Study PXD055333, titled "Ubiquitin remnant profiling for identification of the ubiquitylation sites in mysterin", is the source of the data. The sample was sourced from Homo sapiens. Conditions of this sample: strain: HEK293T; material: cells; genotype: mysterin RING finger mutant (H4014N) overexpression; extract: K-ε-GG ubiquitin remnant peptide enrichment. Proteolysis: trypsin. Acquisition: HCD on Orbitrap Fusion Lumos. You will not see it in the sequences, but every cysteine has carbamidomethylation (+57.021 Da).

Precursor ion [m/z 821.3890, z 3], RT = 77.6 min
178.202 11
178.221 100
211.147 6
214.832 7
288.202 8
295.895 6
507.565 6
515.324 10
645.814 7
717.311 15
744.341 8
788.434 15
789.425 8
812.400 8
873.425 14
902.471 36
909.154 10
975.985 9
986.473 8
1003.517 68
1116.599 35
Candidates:
* GCK(+114.04)WAPDGSCILTNSADNILR, 0.90
Mods: a diglycine remnant of ubiquitin on K3
Chemical formula: C102H164N32O35S2
Calculated monoisotopic mass: 2461.1478 Da
Intensity explained: 53%
Cleavages seen: 7 of 20
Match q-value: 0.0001
Source protein: Telomerase Cajal body protein 1 (WRAP53, Q9BUR4)
Position in protein: 174-194
Organism: Homo sapiens
Residues the ladder does not order: G1-A5, P6-I11, S15-D17, N18-I19, L20-R21
Annotated peaks:
y9 1003.52
y8 902.47
y10 1116.60
b5 717.31
y7 788.43
y16++ 873.43
y4 515.32
y9-NH3 986.47
y2 288.20